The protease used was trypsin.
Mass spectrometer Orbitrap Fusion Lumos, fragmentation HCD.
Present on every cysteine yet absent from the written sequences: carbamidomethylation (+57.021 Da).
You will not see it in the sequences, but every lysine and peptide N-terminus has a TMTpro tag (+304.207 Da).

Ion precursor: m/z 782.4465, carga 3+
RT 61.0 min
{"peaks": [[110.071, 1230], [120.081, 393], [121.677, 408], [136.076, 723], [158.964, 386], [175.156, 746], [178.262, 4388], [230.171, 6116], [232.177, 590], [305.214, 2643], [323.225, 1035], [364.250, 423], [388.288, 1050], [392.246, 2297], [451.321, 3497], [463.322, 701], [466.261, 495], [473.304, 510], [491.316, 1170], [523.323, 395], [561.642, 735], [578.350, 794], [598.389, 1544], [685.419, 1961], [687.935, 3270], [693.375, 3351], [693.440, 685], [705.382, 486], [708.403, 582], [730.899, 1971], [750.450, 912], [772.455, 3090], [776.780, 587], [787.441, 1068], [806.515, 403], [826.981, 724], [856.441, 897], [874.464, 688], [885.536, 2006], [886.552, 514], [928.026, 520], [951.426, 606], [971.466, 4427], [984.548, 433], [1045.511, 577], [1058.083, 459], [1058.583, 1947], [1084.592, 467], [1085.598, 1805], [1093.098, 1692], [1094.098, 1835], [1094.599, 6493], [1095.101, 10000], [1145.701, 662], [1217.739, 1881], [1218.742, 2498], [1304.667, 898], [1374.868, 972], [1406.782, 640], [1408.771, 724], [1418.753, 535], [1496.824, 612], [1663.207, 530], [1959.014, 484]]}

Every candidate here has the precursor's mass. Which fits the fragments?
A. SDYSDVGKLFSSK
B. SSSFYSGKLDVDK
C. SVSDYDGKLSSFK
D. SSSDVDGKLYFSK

C, SVSDYDGKLSSFK. Compare the matched b and y ions: 9 for A, 2 for B, 16 for C and 3 for D.

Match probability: 99%
Ion assignments:
| m/z | ion |
|---|---|
| 971.466 | b6 |
| 451.321 | y1 |
| 693.375 | b4 |
| 687.935 | y7^2 |
| 772.455 | y4 |
| 305.214 | cleaved tag |
| 392.246 | b1 |
| 885.536 | y5 |
| 730.899 | b8^2 |
| 685.419 | y3 |
| 598.389 | y2 |
| 491.316 | b2 |
| 787.441 | b9^2 |
| 1374.868 | y7 |
| 856.441 | b5 |
| 578.350 | b3 |
| 826.981 | y9^2 |
| 136.076 | imm Y |
| 463.322 | a2 |
| 473.304 | b2-H2O |
| 364.250 | a1 |
| 120.081 | imm F |